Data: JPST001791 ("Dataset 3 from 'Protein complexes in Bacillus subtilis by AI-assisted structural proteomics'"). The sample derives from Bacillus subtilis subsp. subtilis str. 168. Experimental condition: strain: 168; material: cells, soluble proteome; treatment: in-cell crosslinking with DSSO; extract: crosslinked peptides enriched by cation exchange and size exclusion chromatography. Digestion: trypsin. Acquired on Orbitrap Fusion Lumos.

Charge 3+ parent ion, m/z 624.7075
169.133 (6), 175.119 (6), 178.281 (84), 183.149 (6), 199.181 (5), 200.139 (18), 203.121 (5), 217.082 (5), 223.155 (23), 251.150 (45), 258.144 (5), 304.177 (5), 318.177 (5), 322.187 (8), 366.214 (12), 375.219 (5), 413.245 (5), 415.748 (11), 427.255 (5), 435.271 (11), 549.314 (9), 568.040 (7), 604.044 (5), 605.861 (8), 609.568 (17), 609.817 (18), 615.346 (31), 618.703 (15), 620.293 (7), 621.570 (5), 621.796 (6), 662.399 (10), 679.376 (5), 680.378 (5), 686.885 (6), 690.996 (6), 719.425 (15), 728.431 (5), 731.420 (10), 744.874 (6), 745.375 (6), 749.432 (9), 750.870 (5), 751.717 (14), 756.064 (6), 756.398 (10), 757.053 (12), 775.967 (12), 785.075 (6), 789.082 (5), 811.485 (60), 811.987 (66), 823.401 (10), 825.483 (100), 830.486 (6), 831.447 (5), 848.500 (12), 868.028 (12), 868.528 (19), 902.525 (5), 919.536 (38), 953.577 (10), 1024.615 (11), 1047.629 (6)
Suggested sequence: HLAIGGISVAKPLPSLNGK (very high, 99%)
Mods: none; Monoisotopic mass: 1871.0993 Da; Error: +0.7 ppm; Matched intensity: 67%; Bonds covered: 13 of 18; Protein: Amicoumacin kinase (amiN, O34640); Residues: 76-94; Species: Bacillus subtilis; Measured neutral mass: 1871.101 Da; Order not fixed by the main ion series: P14-L16, N17-K19
Ion assignments:
  200.14 AK internal
  223.16 a2
  251.15 b2
  258.14 GIS internal
  304.18 b3-H2O
  318.18 y3
  322.19 b3
  366.21 b8-H2O++
  375.22 b8++
  413.25 y8++
  415.75 b9-H2O++
  435.27 b4
  549.31 b6
  605.86 y12++
  615.35 y6
  618.70 precursor-H2O+++
  662.40 b7
  719.43 y15++
  728.43 y7
  731.42 b8-H2O
  749.43 b8
  775.97 y16++
  811.49 y17++
  811.99 y17++ iso1
  825.48 y8
  830.49 b9-H2O
  848.50 b9
  868.03 y18++
  868.53 y18++ iso1
  919.54 b10
  953.58 y9
  1024.62 y10
  1047.63 b11